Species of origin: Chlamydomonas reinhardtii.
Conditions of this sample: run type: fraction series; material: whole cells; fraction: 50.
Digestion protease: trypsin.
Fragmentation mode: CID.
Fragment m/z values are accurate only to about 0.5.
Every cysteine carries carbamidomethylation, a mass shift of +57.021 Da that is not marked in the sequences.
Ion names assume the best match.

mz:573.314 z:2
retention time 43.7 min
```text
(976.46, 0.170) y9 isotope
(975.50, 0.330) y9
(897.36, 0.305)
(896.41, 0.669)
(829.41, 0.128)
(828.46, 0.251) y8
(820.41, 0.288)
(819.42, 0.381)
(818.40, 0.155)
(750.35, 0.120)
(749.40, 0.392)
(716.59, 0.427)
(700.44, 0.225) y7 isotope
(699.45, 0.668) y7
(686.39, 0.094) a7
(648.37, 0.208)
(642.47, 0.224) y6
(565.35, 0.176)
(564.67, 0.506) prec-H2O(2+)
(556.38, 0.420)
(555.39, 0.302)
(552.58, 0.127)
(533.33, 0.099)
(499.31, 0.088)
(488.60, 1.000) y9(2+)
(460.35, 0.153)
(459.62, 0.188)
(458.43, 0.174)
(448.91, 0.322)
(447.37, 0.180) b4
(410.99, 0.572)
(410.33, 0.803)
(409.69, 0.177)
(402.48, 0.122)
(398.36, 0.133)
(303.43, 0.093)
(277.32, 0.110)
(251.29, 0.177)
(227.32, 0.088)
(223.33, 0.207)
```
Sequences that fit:
1. VAFEGPLDVAK (prob. 99%)
Modified residues: none
Formula: C53H84N12O16
Bond coverage: 4 of 10
From protein: DAAF9 N-terminal domain-containing protein (CHLRE_11g467556v5, A0A2K3D7A4)
Species: Chlamydomonas reinhardtii
Observed mass: 1144.613 Da
Order not fixed by the main ion series: V1-A2, P6-K11